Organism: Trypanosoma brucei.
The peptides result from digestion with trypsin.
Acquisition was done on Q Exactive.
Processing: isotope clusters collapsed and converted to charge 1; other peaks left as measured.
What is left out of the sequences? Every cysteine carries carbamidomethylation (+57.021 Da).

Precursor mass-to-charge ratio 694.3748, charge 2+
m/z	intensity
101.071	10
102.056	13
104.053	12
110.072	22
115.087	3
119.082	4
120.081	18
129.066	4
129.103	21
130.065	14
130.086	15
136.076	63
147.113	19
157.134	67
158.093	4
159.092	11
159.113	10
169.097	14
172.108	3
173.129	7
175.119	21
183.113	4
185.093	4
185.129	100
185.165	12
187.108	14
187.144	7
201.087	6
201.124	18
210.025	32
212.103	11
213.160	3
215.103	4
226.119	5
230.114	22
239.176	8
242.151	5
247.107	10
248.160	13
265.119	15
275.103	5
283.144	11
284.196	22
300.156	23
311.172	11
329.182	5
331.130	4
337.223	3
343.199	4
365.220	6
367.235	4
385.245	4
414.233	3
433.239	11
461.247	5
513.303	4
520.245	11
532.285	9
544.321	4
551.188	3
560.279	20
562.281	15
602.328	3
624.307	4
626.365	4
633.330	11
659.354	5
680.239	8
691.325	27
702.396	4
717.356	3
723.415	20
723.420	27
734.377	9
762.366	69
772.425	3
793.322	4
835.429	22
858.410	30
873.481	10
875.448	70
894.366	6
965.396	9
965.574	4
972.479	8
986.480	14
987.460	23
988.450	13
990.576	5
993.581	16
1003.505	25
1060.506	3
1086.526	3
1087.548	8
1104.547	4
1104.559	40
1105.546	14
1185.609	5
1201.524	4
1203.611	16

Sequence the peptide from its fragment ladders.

Precursor m/z 694.3748, charge 2+, neutral mass 1386.735 Da.

y series, read from the C-terminus, beginning at water plus a proton (19.018):
y1 147.113: +128.095 = K
y2 248.160: +101.047 = T
y4 433.239: +185.079 = maybe A + N, or G + Q; order not shown
y5 562.281: +129.042 = E
y6 691.325: +129.044 = E
y7 762.366: +71.041 = A
y8 875.448: +113.082 = L/I
y9 1003.505: +128.057 = Q
y10 1104.559: +101.054 = T
y11 1203.611: +99.052 = V
Step from the last y ion to MH+: 184.13 = maybe A + L/I; order not shown

b ions, from the N-terminus, starting at a proton (1.007):
b2 185.129: +184.122 = maybe A + L/I; order not shown
b3 284.196: +99.067 = V
b4 385.245: +101.049 = T
b5 513.303: +128.058 = Q

Combined: [184.122 Da]VTQLAEE[185.079 Da]TK. These steps give only the mass of each gap. I and L are not distinguished.

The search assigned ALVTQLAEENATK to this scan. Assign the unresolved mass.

184.122: AL, 184.121 by calculation
185.079: NA, 185.080 by calculation
Total: 1386.735 Da calculated, 1386.735 Da from the precursor.

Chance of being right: 99%
Peak annotations:
y1 147.11
y2 248.16
y4 433.24
y5 562.28
y6 691.33
y7 762.37
y8 875.45
y9 1003.51
y10 1104.56
y11 1203.61
b2 185.13
b3 284.20
b4 385.25
b5 513.30
y1-H2O 129.10
y1-NH3 130.09
y8-NH3 858.41
y9-NH3 986.48
y11-H2O 1185.61
b4-H2O 367.24
a2 157.13
internal-VT-CO 173.13
internal-VT-H2O 183.11
internal-LV-CO 185.17
internal-AE 201.09
internal-VT 201.12
internal-TQ-H2O 212.10
internal-LV 213.16
internal-TQ 230.11
internal-QL 242.15
internal-VTQ-H2O 311.17
internal-VTQ 329.18
internal-TQL 343.20
internal-TQLA 414.23
imm(Q) 101.07
imm(E) 102.06